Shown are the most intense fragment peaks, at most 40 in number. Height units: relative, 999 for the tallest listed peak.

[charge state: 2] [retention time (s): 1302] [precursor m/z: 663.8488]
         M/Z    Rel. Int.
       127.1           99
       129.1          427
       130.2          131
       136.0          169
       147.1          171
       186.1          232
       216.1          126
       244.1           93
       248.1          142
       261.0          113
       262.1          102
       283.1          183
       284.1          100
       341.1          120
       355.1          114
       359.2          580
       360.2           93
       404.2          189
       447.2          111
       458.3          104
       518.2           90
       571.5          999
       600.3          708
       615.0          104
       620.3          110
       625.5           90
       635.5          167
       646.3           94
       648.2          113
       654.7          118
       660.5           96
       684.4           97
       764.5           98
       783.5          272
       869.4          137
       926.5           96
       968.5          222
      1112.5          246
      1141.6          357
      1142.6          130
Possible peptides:
- GKPGEASIEVPDK 0.99
Mods: none
Formula: C57H95N15O21
Monoisotopic mass: 1325.6827 Da
Matched intensity: 53%
Peptide ends: one end was not made by the enzyme
Labelled peaks: y1-H2O at 129.1; y1 at 147.1; b2 at 186.1; y2-H2O at 244.1; b3 at 283.1; y3-H2O at 341.1; y3 at 359.2; y3 iso1 at 360.2; y4 at 458.3; y11^2+ at 571.5; y12^2+ at 635.5; precursor-H2O^2+ at 654.7; b9 at 869.4; b10 at 968.5; y11 at 1141.6; y11 iso1 at 1142.6

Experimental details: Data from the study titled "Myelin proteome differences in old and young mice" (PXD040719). The sample was sourced from Mus musculus. Sample details: strain: C57BL/6J; material: sciatic nerve myelin fraction (pooled nerves); extract: myelin isolated by sucrose gradient ultracentrifugation. Enzyme used for proteolysis: trypsin. Note that the data were acquired on Orbitrap Fusion Lumos with HCD fragmentation. Low-resolution MS/MS; allow 0.5 m/z on fragment masses.